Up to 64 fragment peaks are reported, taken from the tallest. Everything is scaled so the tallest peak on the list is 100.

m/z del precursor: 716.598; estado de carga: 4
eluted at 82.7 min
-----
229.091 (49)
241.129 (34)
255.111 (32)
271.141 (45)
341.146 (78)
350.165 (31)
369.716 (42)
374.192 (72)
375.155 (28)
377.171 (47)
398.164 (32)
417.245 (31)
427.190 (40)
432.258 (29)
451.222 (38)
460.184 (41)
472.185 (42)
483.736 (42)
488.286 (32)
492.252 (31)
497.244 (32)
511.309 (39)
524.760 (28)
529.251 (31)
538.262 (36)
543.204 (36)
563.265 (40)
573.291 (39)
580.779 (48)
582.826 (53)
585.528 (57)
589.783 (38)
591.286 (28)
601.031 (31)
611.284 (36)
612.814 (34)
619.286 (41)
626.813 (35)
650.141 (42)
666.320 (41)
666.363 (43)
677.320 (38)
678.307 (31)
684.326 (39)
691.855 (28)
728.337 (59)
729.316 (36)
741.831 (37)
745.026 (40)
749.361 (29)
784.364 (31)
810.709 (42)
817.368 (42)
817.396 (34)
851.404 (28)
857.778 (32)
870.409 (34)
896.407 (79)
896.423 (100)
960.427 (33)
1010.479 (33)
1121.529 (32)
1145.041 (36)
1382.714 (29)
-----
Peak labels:
mz,ion
896.407,b7
341.146,b3-H2O
684.326,b12++
626.813,y13++
497.244,b8++
749.361,b6
524.760,y11++
Top candidate: DDKDKFFPMSGVMIFGKESAGASNTAL (prob. 0.60) / anything else (prob. 0.40)
Neutral mass: 2862.363 Da

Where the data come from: Peptides were generated by digestion with Asp-N. Instrument = timsTOF fleX MALDI-2.